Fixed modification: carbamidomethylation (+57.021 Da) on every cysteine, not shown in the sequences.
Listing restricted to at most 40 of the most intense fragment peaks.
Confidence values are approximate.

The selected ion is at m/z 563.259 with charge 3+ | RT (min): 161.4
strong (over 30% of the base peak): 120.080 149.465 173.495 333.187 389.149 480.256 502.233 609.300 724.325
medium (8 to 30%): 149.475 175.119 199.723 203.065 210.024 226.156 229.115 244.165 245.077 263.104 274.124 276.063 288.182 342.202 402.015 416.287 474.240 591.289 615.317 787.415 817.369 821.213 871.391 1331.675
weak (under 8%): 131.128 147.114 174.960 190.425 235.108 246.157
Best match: ICDLLSDFDEFSAR
Confidence: 0.99
Modified residues: only the fixed ones; Calculated monoisotopic mass: 1686.7559 Da; Bond coverage: 11 of 13; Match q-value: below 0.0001; Source protein: Adenylosuccinate synthetase isozyme 1 (Adss1, P28650); Position in protein: 182-195; Order taken from the database: I1-C2, S6-D7
Peak identities: 120.080 -> Imm-F; 175.119 -> y1; 203.065 -> SD internal; 235.108 -> FS internal; 245.077 -> DE internal; 246.157 -> y2; 263.104 -> DF internal; 274.124 -> b2; 276.063 -> CD internal; 333.187 -> y3; 342.202 -> DLL internal; 389.149 -> b3; 474.240 -> a4; 480.256 -> y4; 502.233 -> b4; 591.289 -> y5-H2O; 609.300 -> y5; 615.317 -> b5; 724.325 -> y6; 817.369 -> b7; 871.391 -> y7

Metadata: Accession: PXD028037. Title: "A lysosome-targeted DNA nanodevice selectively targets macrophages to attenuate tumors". Sample from Mus musculus. Proteolysis was carried out with trypsin. MS2 spectra: HCD, acquired on Orbitrap Fusion Lumos.